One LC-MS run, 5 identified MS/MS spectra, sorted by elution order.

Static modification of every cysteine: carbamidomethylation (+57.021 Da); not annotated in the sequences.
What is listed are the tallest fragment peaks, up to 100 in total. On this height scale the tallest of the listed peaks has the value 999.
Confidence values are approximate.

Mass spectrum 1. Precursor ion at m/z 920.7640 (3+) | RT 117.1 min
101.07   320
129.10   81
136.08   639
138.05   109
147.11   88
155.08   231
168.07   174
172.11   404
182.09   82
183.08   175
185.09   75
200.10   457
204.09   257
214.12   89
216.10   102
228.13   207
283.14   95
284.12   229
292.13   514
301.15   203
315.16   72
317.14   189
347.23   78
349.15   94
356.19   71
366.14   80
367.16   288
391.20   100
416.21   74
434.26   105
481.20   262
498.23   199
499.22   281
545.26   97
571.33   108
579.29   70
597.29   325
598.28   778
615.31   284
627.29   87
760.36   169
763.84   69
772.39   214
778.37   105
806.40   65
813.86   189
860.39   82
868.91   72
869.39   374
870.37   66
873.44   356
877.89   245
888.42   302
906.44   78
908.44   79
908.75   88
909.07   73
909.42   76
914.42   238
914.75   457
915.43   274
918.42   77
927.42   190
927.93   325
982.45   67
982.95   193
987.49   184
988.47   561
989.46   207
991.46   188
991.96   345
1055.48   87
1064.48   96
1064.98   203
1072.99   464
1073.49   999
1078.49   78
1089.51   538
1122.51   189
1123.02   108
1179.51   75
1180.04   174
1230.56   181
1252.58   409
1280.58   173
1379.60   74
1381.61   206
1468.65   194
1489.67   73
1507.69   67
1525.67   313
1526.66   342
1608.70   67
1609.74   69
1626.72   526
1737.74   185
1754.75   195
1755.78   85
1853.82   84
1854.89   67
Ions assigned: 147.11 is y1 +K, 347.23 is y3 +SL, 434.26 is y4 +S, 571.33 is y5 +H, 772.39 is y7 +SN, 873.44 is y8 +T, 988.47 is y9 +D, 1089.51 is y10 +T, 545.26 is y10(2+), 1252.58 is y11 +Y, 1381.61 is y12 +E, 1468.65 is y13 +S, 1525.67 is y14 +G, 1626.72 is y15 +T, 813.86 is y15(2+), 1754.75 is y16 +Q, 877.89 is y16(2+), 1853.82 is y17 +V, 927.42 is y17(2+), 991.46 is y18(2+) +Q, 1072.99 is y19(2+) +Y, 1122.51 is y20(2+) +V, 1280.58 is y23(2+) +TTN, 200.10 is b2 +QA, 301.15 is b3 +T, 615.31 is b6 +TNV, 778.37 is b7 +Y, 906.44 is b8 +Q, 1507.69 is b14, 129.10 is y1-18, 1608.70 is y15-18, 1737.74 is y16-17, 868.91 is y16-18(2+), 869.39 is y16-17(2+), 918.42 is y17-18(2+), 982.45 is y18-18(2+), 982.95 is y18-17(2+), 1064.48 is y19-17(2+), 182.09 is b2-18, 183.08 is b2-17, 283.14 is b3-18, 284.12 is b3-17, 498.23 is b5-18, 499.22 is b5-17, 597.29 is b6-18, 598.28 is b6-17, 760.36 is b7-18, 888.42 is b8-18, 987.49 is b9-18, 1489.67 is b14-18, 101.07 is a1, 172.11 is a2, 914.42 is precursor-18(3+), 914.75 is precursor-17(3+), 214.12 is int NV, 216.10 is int TN, 228.13 is int QV, 292.13 is int YQ, 315.16 is int TNV, 317.14 is int TTN, 356.19 is int QVQ, 391.20 is int VYQ, 416.21 is int TTNV, 136.08 is imm Y, 927.93 is y17(2+)+i, 991.96 is y18(2+)+i, 1064.98 is y19-17(2+)+i, 1073.49 is y19(2+)+i, 1526.66 is y14+i
Best candidate: QATTNVYQVQTGSEYTDTSNHSSLK isolated at M+1 0.90

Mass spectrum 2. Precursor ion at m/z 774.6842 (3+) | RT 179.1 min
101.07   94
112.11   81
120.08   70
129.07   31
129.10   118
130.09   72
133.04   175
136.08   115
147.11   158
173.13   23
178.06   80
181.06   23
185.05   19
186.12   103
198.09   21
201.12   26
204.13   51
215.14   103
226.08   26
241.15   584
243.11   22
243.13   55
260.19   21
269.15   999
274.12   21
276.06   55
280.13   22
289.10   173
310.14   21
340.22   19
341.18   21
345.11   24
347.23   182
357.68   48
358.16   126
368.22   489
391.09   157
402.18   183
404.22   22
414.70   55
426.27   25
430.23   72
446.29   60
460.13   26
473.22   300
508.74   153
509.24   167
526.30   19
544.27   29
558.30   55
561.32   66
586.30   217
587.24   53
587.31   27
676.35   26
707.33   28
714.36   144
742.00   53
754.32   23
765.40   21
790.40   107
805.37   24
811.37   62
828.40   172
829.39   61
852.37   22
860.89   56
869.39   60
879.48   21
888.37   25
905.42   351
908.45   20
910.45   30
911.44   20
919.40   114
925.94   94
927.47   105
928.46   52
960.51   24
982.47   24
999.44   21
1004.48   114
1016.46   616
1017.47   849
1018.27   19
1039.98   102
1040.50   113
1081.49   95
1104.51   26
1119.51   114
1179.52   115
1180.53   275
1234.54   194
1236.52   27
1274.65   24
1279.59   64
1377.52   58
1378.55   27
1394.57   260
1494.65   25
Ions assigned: 147.11 is y1 +K, 260.19 is y2 +L, 347.23 is y3 +S, 446.29 is y4 +V, 561.32 is y5 +D, 676.35 is y6 +D, 790.40 is y7 +N, 905.42 is y8 +D, 1004.48 is y9 +V, 1119.51 is y10 +D, 1234.54 is y11 +D, 1394.57 is y12 +C, 289.10 is b2 +CQ, 402.18 is b3 +L, 473.22 is b4 +A, 586.30 is b5 +L, 714.36 is b6 +Q, 828.40 is b7 +N, 927.47 is b8 +V, 129.10 is y1-18, 130.09 is y1-17, 215.14 is y4-17(2+), 1377.52 is y12-17, 811.37 is b7-17, 910.45 is b8-17, 133.04 is a1, 558.30 is a5, 391.09 is int CDD, 426.27 is int QLAL, 460.13 is int DNDD, 101.07 is imm Q
Best candidate: CQLALQNVCDDVDNDDVSLK isolated at M+1 0.90

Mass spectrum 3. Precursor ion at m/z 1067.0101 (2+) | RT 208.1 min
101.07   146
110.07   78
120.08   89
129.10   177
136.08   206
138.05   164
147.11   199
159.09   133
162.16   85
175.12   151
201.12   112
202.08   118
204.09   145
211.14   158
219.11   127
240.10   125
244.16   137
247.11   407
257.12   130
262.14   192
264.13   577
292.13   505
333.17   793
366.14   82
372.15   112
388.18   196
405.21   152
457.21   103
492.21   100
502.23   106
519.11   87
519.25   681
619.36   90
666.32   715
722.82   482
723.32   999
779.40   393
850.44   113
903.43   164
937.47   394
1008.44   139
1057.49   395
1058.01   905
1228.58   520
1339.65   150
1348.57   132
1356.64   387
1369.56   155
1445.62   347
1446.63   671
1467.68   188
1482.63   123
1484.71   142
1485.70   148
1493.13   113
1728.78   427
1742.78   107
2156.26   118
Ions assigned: 147.11 is y1 +K, 262.14 is y2 +D, 333.17 is y3 +A, 519.25 is y4 +W, 666.32 is y5 +F, 779.40 is y6 +L, 850.44 is y7 +A, 937.47 is y8 +S, 1228.58 is y10 +YQ, 1356.64 is y11 +Q, 1484.71 is y12 +Q, 292.13 is b2 +QY, 405.21 is b3 +L, 129.10 is y1-18, 1467.68 is y12-17, 388.18 is b3-17, 502.23 is b4-18, 101.07 is a1, 264.13 is a2, 1057.49 is precursor-18(2+), 257.12 is int QQ, 372.15 is int DQQ, 120.08 is imm F, 136.08 is imm Y, 159.09 is imm W, 1485.70 is y12+i
Best candidate: QYLDQQQYQSALFWADK isolated at M+1 0.90

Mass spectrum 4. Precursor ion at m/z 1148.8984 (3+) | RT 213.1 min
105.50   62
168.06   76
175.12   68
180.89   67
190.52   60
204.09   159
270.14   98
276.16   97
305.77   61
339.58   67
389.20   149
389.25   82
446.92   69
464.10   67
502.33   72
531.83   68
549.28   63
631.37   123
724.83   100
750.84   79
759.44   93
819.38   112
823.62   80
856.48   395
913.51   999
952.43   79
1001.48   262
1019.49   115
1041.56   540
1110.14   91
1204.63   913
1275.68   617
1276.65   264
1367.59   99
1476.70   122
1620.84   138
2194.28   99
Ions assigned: 175.12 is y1 +R, 276.16 is y2 +T, 389.25 is y3 +L, 502.33 is y4 +L, 631.37 is y5 +E, 759.44 is y7 +GA, 856.48 is y8 +P, 913.51 is y9 +G, 1041.56 is y10 +Q, 1204.63 is y11 +Y, 1275.68 is y12 +A, 389.20 is b4, 819.38 is b8, 1019.49 is b10 +SL, 270.14 is b3-18, 1001.48 is b10-18
Best candidate: SSLTQSNTSLGSDSTLSSASGSLAYQGPGAELLTR isolated at M+1 0.90

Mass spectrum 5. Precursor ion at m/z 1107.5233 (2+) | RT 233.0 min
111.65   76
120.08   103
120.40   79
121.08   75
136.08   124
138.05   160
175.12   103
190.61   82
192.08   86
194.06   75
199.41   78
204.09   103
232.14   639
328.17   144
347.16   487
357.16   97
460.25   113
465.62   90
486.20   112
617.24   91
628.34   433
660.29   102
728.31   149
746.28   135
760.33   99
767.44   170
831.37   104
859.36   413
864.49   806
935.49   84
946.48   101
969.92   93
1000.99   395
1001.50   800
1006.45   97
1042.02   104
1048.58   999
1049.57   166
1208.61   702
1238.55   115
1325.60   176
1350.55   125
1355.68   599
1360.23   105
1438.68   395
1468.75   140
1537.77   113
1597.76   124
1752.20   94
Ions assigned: 175.12 is y1 +R, 232.14 is y2 +G, 347.16 is y3 +N(deam), 460.25 is y4 +L, 767.44 is y7 +PPI, 864.49 is y8 +P, 1048.58 is y10 +PS, 1208.61 is y11 +C, 1355.68 is y12 +F, 1468.75 is y13 +I, 1042.02 is y18(2+), 328.17 is b3 +MPV, 617.24 is b5 +CE, 746.28 is b6 +E, 859.36 is b7 +I, 1006.45 is b8 +F, 1350.55 is b11 +CPS, 831.37 is a7, 357.16 is int PVC, 486.20 is int PVCE, 120.08 is imm F
Best candidate: MPVCEEIFCPSPPPILN(deam)GR 0.99

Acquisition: Organism(s): Homo sapiens. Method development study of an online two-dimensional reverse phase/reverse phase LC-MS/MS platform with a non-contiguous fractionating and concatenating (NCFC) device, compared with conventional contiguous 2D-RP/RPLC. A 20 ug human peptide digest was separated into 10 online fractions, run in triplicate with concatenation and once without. Conditions of this sample: fraction: 09. Enzyme: trypsin. Fragmentation technique: HCD.